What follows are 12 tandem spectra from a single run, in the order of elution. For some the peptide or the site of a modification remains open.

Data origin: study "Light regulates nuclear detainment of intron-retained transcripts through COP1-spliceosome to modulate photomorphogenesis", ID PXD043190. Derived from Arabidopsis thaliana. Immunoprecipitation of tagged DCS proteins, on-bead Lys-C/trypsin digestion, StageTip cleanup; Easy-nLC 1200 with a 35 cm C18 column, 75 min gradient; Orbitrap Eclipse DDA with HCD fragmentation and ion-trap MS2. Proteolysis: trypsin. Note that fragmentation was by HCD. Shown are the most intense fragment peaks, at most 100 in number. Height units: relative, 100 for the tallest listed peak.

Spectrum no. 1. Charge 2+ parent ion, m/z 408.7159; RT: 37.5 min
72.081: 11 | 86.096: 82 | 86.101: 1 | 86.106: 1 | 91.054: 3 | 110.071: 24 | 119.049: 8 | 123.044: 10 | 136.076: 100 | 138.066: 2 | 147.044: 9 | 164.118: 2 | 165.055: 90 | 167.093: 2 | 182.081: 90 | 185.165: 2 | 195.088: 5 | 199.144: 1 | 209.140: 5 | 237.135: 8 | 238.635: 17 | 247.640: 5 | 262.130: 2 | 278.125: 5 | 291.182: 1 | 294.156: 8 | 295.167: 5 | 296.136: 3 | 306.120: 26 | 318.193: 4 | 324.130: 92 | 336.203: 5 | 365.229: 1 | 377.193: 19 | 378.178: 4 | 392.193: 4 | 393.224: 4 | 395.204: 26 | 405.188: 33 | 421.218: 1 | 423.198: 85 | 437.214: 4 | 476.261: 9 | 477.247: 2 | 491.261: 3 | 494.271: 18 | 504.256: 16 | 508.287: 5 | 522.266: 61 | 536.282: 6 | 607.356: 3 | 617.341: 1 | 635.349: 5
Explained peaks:
- y1, 182.08
- y2, 295.17
- b3, 324.13
- b4, 423.20
- b5, 522.27
- b6, 635.35
- b3-H2O, 306.12
- b4-H2O, 405.19
- b5-H2O, 504.26
- b6-H2O, 617.34
- a3, 296.14
- a4, 395.20
- a5, 494.27
- a6, 607.36
- int(GH-CO), 167.09
- int(GH), 195.09
- int(VV), 199.14
- int(HV-CO), 209.14
- int(HV), 237.14
- int(GHV), 294.16
- int(HVV), 336.20
- int(GHVV), 393.22
- Imm-V, 72.08
- Imm-L/I, 86.10
- Imm-H, 110.07
- Imm-Y, 136.08
Ranked matches: {"EGHVVIY": "95%"}

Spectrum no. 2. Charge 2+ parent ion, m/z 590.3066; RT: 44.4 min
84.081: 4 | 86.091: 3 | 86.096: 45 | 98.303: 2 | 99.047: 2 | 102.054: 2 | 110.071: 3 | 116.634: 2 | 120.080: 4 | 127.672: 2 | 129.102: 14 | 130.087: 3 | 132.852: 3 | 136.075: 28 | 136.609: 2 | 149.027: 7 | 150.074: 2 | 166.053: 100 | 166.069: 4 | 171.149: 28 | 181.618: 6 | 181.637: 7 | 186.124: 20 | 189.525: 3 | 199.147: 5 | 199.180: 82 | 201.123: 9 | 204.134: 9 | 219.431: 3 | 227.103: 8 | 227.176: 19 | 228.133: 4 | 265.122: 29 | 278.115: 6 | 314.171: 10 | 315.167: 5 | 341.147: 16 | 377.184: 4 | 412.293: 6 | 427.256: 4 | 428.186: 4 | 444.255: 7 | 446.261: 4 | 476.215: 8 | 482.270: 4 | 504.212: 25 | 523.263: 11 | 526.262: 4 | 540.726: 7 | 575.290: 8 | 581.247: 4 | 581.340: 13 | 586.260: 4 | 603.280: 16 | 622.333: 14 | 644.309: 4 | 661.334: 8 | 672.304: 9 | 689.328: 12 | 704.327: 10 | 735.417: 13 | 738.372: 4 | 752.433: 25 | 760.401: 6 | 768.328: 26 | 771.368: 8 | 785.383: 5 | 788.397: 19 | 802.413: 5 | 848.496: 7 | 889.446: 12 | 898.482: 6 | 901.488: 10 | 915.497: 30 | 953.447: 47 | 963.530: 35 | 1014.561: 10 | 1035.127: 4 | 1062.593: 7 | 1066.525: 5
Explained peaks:
- y1, 166.05
- y2, 265.12
- y3, 428.19
- y6, 768.33
- y8, 953.45
- y9, 1066.53
- b2, 227.18
- b4, 412.29
- b7, 752.43
- b8, 915.50
- b9, 1014.56
- y2-CH4SO, 201.12
- y6-CH4SO, 704.33
- y8-CH4SO, 889.45
- a2, 199.18
- int(GK), 186.12
- int(PE), 227.10
- int(NY), 278.12
- int(PEN), 341.15
- int(NYV), 377.18
- int(PENY), 504.21
- int(PENYV), 603.28
- Imm-K-NH3, 84.08
- Imm-L/I, 86.10
- Imm-E, 102.05
- Imm-Y, 136.08
Ranked matches: {"IIGKPENYVM[+15.9949]": "99%"}

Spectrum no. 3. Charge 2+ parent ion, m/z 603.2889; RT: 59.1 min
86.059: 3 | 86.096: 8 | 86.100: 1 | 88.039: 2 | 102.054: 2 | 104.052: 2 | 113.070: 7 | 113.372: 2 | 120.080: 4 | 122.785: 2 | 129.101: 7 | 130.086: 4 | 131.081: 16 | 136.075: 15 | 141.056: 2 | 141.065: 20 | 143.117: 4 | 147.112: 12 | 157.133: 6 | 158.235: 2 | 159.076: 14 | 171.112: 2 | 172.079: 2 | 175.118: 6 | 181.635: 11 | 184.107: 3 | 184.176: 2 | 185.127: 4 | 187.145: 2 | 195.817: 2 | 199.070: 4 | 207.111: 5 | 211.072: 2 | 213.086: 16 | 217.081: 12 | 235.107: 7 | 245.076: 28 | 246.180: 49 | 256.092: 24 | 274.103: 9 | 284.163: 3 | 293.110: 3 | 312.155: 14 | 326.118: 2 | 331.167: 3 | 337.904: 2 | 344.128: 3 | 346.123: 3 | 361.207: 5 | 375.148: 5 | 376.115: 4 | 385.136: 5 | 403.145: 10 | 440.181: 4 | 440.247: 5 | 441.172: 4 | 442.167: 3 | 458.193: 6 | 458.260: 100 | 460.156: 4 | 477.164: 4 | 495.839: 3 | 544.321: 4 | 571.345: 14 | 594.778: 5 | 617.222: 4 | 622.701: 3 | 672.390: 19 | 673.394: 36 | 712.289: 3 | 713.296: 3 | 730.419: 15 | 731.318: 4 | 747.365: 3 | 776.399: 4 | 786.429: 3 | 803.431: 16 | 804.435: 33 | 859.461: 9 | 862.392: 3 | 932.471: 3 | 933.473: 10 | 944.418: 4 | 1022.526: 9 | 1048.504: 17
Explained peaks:
- y1, 147.11
- y2, 246.18
- y3, 361.21
- y4, 458.26
- y5, 571.35
- y6, 672.39
- y7, 803.43
- y8, 932.47
- b2, 159.08
- b3, 274.10
- b4, 403.15
- y1-H2O, 129.10
- y1-NH3, 130.09
- y4-H2O, 440.25
- b2-H2O, 141.07
- b3-H2O, 256.09
- b4-H2O, 385.14
- b6-H2O, 617.22
- a2, 131.08
- a4, 375.15
- p-NH3++, 594.78
- int(TD-H2O), 199.07
- int(PD), 213.09
- int(TD), 217.08
- int(DE), 245.08
- int(PDV), 312.16
- int(TDE), 346.12
- int(DEM), 376.12
- int(TDEM), 477.16
- Imm-L/I, 86.10
- Imm-D, 88.04
- Imm-E, 102.05
- Imm-M, 104.05
Ranked matches: {"GTDEMTIPDVK": "99%"}

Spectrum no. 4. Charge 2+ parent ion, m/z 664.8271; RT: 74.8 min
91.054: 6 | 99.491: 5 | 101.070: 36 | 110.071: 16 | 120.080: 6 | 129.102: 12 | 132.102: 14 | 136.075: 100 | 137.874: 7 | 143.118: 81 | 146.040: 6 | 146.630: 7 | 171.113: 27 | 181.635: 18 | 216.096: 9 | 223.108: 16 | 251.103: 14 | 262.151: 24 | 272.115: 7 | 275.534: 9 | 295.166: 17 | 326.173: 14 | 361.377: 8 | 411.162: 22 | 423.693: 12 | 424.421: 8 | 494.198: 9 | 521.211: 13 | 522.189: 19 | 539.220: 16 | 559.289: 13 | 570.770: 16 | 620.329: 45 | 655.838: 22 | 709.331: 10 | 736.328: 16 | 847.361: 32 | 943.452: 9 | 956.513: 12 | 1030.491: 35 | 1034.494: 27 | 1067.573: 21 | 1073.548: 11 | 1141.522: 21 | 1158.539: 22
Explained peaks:
- y1, 132.10
- y2, 295.17
- y5, 620.33
- y8, 943.45
- y9, 1030.49
- y10, 1158.54
- b2, 171.11
- b7, 709.33
- b10, 1034.49
- y10-NH3, 1141.52
- y10-H2O++, 570.77
- a2, 143.12
- int(QS), 216.10
- int(PLD), 326.17
- int(SDAH), 411.16
- Imm-Q, 101.07
- Imm-H, 110.07
- Imm-Y, 136.08
Ranked matches: {"AVQSDAHPLDYL": "99%"}

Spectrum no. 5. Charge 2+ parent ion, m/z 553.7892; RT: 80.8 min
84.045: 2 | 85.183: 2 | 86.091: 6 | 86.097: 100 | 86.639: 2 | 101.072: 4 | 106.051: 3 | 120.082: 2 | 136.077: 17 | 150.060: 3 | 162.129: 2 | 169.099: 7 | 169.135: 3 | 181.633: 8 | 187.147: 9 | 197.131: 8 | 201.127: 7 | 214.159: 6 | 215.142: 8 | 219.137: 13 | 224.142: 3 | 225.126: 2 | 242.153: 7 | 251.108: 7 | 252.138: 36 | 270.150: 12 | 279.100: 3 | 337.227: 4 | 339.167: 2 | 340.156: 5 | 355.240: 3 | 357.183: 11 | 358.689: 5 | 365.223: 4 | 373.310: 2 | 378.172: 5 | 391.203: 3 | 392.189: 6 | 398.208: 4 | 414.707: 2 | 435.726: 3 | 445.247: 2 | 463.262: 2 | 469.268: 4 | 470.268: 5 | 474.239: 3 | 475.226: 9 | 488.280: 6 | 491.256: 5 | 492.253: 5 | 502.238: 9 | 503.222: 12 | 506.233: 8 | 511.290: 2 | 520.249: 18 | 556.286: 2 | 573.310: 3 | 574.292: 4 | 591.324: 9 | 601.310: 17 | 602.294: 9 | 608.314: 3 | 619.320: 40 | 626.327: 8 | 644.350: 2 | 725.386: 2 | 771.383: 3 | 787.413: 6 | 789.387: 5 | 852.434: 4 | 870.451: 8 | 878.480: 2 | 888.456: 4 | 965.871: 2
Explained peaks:
- y1, 106.05
- y2, 219.14
- y5, 488.28
- b2, 242.15
- b3, 357.18
- b4, 520.25
- b5, 619.32
- b7, 787.41
- b8, 888.46
- y2-H2O, 201.13
- y5-H2O, 470.27
- b2-H2O, 224.14
- b2-NH3, 225.13
- b3-NH3, 340.16
- b4-H2O, 502.24
- b4-NH3, 503.22
- b5-H2O, 601.31
- b5-NH3, 602.29
- b8-H2O, 870.45
- a1, 101.07
- a2, 214.16
- a4, 492.25
- a5, 591.32
- int(PA), 169.10
- int(VP-CO), 169.14
- int(TI-CO), 187.15
- int(VP), 197.13
- int(TI), 215.14
- int(DY-CO), 251.11
- int(PAT-H2O), 252.14
- int(PAT), 270.15
- int(DY), 279.10
- int(DYV), 378.17
- int(LDY), 392.19
- int(DYVP), 475.23
- int(LDYV), 491.26
- Imm-Q-NH3, 84.05
- Imm-L/I, 86.10
- Imm-Y, 136.08
Ranked matches: {"QLDYVPATIS": "99%"}

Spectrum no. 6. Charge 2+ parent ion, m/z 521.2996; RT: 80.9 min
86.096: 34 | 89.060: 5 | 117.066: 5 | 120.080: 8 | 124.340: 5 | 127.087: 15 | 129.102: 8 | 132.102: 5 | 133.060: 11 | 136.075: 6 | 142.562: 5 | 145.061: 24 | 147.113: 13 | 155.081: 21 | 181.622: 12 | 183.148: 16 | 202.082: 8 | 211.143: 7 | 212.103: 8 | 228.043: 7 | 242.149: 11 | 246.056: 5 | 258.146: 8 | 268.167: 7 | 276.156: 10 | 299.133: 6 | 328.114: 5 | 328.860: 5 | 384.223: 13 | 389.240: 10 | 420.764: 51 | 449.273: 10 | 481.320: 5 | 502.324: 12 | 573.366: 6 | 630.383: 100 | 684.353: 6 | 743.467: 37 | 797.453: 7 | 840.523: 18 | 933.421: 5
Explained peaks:
- y1, 147.11
- y2, 276.16
- y3, 389.24
- y4, 502.32
- y5, 573.37
- y6, 630.38
- y7, 743.47
- y8, 840.52
- y8++, 420.76
- y9++, 449.27
- b2, 145.06
- b3, 202.08
- b4, 299.13
- y1-H2O, 129.10
- y2-H2O, 258.15
- a2, 117.07
- int(GP-CO), 127.09
- int(GP), 155.08
- int(PL-CO), 183.15
- int(PL), 211.14
- int(GGP), 212.10
- int(LGA), 242.15
- int(GPL), 268.17
- Imm-L/I, 86.10
Ranked matches: {"SGGPLGALLEK": "99%"}

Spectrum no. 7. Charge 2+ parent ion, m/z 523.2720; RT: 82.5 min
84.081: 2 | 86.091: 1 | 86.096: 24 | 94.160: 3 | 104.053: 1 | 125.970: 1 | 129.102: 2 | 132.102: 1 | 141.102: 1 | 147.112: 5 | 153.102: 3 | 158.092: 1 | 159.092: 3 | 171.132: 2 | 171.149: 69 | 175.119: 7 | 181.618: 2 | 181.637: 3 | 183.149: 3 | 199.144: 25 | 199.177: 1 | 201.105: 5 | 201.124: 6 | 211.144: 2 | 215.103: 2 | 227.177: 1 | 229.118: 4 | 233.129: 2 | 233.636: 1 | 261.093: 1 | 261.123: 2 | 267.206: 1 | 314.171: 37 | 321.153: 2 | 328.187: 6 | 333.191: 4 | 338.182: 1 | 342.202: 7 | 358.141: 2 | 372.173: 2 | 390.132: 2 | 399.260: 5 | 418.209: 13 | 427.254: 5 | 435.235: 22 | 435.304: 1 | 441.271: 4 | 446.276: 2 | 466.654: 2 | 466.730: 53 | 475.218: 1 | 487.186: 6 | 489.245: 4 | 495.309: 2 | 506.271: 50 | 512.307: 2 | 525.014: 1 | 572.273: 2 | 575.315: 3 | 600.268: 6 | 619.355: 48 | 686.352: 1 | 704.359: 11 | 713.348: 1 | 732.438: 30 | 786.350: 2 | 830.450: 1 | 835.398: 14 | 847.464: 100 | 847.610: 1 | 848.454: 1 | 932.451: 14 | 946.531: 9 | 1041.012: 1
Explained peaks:
- y1, 147.11
- y2, 333.19
- y3, 446.28
- y4, 575.32
- y5, 704.36
- y6, 835.40
- y7, 932.45
- y7++, 466.73
- b2, 211.14
- b5, 600.27
- b6, 713.35
- y1-H2O, 129.10
- y5-H2O, 686.35
- a2, 183.15
- a5, 572.27
- int(PME), 358.14
- int(EEL), 372.17
- int(MEE), 390.13
- int(PMEE), 487.19
- int(PMEELW), 786.35
- Imm-K-NH3, 84.08
- Imm-L/I, 86.10
- Imm-M, 104.05
- Imm-W, 159.09
Ranked matches: {"IPMEELWK": "99%"}

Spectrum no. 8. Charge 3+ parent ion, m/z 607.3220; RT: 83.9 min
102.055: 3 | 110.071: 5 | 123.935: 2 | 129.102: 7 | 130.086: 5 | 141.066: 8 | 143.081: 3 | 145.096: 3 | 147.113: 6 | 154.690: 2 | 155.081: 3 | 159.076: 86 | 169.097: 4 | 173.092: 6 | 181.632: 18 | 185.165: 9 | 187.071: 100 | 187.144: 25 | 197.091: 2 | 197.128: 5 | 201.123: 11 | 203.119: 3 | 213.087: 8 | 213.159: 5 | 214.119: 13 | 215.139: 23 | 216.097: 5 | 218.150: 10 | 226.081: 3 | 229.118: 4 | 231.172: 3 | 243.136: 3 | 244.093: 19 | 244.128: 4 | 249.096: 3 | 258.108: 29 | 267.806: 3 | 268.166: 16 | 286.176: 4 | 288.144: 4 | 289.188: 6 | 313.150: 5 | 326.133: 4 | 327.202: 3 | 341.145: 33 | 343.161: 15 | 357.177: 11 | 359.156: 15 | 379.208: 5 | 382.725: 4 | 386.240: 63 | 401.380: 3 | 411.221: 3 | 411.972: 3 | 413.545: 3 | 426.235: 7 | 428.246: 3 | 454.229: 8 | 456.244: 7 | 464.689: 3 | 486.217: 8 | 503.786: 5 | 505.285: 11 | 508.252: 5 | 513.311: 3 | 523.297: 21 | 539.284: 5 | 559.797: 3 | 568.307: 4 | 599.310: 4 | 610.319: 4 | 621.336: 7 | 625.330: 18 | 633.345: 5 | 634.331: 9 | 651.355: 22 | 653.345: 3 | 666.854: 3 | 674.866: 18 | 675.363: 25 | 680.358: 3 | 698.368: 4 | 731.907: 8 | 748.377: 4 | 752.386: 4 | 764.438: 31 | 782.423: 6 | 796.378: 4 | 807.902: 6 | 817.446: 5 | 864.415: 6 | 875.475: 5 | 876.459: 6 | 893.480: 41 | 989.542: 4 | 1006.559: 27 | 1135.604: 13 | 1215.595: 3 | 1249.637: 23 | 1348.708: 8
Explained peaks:
- y1, 147.11
- y2, 218.15
- y3, 289.19
- y3++, 145.10
- y4, 386.24
- y5, 523.30
- y6, 651.36
- y7, 764.44
- y7++, 382.73
- y8, 893.48
- y9, 1006.56
- y9++, 503.79
- y10, 1135.60
- y10++, 568.31
- y11, 1249.64
- y11++, 625.33
- y12, 1348.71
- y12++, 674.87
- y15++, 817.45
- b2, 187.07
- b3, 258.11
- b4, 359.16
- y1-H2O, 129.10
- y1-NH3, 130.09
- y2-NH3, 201.12
- y6-NH3, 634.33
- y8-H2O, 875.48
- y8-NH3, 876.46
- y9-NH3, 989.54
- y10-NH3++, 559.80
- b4-H2O, 341.15
- b5-H2O, 454.23
- b8-H2O, 796.38
- a2, 159.08
- int(AA), 143.08
- int(AT-H2O), 155.08
- int(PA), 169.10
- int(AT), 173.09
- int(IV-CO), 185.17
- int(TI-CO), 187.14
- int(TI-H2O), 197.13
- int(IV), 213.16
- int(VN), 214.12
- int(TI), 215.14
- int(NE-CO), 216.10
- int(NE-H2O), 226.08
- int(EL), 243.14
- int(NE), 244.09
- int(AAT), 244.13
- int(ATI-H2O), 268.17
- int(ATI), 286.18
- int(IVN), 327.20
- int(VNE), 343.16
- int(NEL), 357.18
- int(IQH), 379.21
- int(TIVN), 428.25
- int(IVNE), 456.24
- int(NELE), 486.22
- int(EIQH), 508.25
- Imm-E, 102.06
- Imm-H, 110.07
- y12++ M+1, 675.36
Ranked matches: {"DAATIVNELEIQHPAAK": "99%"}
From protein: T-complex protein 1 subunit theta (CCT8, Q94K05); Location: 68-84

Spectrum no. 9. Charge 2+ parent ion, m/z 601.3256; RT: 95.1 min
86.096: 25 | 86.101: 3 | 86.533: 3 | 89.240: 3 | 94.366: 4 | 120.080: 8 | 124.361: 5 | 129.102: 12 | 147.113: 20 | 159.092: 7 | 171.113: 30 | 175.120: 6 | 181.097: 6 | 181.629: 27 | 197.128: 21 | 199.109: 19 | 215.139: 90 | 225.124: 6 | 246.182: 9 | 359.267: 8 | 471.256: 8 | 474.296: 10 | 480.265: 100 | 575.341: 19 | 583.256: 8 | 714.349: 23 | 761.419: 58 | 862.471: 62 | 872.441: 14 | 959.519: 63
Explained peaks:
- y1, 147.11
- y2, 246.18
- y3, 359.27
- y4, 474.30
- y5, 575.34
- y6, 761.42
- y7, 862.47
- y8, 959.52
- y8++, 480.27
- y1-H2O, 129.10
- y8-H2O++, 471.26
- b2-H2O, 225.12
- a2, 215.14
- int(PT-CO), 171.11
- int(PT-H2O), 181.10
- int(PT), 199.11
- int(PTWTDI), 714.35
- Imm-L/I, 86.10
- Imm-W, 159.09
Ranked matches: {"ELPTWTDIVK": "99%"}

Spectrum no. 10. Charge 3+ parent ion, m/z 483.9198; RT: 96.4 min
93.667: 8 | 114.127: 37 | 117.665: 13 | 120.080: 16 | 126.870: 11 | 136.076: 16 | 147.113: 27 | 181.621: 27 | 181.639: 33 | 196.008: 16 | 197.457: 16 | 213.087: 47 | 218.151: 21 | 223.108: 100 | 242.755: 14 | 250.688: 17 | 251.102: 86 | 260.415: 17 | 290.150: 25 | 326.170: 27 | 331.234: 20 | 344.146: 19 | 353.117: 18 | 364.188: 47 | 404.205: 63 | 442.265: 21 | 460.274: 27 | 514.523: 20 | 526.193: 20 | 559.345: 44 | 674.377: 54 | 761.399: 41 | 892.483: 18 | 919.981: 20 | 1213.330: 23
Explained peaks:
- y1, 147.11
- y2, 218.15
- y3, 331.23
- y4, 460.27
- y5, 559.35
- y6, 674.38
- y7, 761.40
- b2, 251.10
- b3, 364.19
- y4-H2O, 442.27
- a2, 223.11
- int(PD), 213.09
- int(LPD), 326.17
- int(DVE), 344.15
- Imm-Y, 136.08
Ranked matches: {"SYLPDLSDVELAK": "99%"}

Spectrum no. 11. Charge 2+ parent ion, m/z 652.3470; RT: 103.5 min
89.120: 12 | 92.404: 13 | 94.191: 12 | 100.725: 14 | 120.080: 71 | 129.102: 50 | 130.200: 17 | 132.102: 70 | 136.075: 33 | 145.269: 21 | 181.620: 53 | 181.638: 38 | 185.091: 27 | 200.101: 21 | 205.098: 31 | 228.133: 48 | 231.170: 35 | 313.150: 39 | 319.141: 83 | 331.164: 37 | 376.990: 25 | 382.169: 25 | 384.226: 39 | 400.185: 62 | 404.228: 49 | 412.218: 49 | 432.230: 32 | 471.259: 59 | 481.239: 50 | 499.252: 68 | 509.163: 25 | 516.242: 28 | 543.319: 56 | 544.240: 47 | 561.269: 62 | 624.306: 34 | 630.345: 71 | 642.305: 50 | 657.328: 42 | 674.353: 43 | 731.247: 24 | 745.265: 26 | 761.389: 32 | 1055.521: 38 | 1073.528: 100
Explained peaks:
- y1, 132.10
- y2, 231.17
- y6, 543.32
- y7, 630.35
- b2, 205.10
- b3, 319.14
- b4, 432.23
- b5, 561.27
- b6, 674.35
- b7, 761.39
- b11, 1073.53
- b5-NH3, 544.24
- b6-NH3, 657.33
- b11-H2O, 1055.52
- a4, 404.23
- int(SP), 185.09
- int(NI), 228.13
- int(PSAG), 313.15
- int(PSAGV), 412.22
- Imm-F, 120.08
Ranked matches: {"FGNIEISPSAGVL": "99%"}

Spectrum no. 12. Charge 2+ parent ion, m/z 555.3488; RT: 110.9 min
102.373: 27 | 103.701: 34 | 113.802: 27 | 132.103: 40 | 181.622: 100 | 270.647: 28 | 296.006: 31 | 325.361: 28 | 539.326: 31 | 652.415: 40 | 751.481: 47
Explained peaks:
- y1, 132.10
- b5, 539.33
- b6, 652.42
- b7, 751.48
Ranked matches: {"LPVQTIVQVL": "75%"}